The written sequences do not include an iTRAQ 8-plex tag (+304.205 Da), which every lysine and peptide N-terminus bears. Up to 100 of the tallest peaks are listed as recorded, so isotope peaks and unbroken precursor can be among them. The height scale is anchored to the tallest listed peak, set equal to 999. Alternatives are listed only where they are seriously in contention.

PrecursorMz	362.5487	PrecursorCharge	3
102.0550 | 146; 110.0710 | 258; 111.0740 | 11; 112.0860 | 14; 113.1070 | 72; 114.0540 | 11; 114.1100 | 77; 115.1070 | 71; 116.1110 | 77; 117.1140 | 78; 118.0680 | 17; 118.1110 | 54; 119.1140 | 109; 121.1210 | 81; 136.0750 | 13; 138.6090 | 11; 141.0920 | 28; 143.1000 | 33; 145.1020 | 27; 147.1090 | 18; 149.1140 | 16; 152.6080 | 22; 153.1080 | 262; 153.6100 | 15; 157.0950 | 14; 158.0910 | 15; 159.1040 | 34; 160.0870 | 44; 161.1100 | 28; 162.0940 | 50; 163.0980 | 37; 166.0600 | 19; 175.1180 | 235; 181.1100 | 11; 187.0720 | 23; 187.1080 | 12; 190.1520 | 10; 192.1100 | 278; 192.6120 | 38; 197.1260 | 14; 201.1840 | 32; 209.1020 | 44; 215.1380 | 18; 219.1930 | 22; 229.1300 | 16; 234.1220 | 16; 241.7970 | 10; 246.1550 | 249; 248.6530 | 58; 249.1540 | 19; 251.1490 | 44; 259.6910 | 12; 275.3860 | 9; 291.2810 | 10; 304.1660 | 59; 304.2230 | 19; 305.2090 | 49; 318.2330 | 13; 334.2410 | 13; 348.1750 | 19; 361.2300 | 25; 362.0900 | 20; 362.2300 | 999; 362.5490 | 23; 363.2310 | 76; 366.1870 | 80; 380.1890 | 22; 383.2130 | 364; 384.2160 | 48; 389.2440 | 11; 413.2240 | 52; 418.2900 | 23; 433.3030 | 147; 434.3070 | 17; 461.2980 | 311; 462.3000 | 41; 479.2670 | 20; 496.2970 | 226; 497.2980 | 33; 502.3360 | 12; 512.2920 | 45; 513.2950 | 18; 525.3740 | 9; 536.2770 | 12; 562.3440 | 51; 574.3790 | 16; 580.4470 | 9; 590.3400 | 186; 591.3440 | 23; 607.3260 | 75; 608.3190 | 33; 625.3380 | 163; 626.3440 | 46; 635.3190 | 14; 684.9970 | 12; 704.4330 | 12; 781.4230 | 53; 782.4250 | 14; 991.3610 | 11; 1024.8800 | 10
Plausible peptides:
1. GVELHAR, more likely than not, 80%
2. GVEIHAR, less likely, 20%
Ion assignments (top candidate):
mz,ion
175.1180,y1
246.1550,y2
383.2130,y3
192.1100,y3^2
496.2970,y4
248.6530,y4^2
625.3380,y5
461.2980,b2
590.3400,b3
158.0910,y1-NH3
229.1300,y2-NH3
366.1870,y3-NH3
479.2670,y4-NH3
607.3260,y5-H2O
304.1660,y5-H2O^2
334.2410,a1
433.3030,a2
562.3440,a3
362.5490,precursor^3
209.1020,int HA
251.1490,int LH
380.1890,int ELH
102.0550,imm E
110.0710,imm H
112.0860,imm R-NH3
305.2090,intact tag
113.1070,reporter
114.1100,reporter
115.1070,reporter
116.1110,reporter
117.1140,reporter
118.1110,reporter
119.1140,reporter
121.1210,reporter
111.0740,imm H iso1
192.6120,y3^2 iso1
249.1540,y4^2 iso1
384.2160,y3 iso1
434.3070,a2 iso1
462.3000,b2 iso1
497.2980,y4 iso1
591.3440,b3 iso1
626.3440,y5 iso1

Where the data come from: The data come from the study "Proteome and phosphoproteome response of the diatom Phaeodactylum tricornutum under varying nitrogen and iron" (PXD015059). The sample was obtained from Phaeodactylum tricornutum. Enzyme: trypsin. The experiment used LTQ Orbitrap Velos as its mass spectrometer.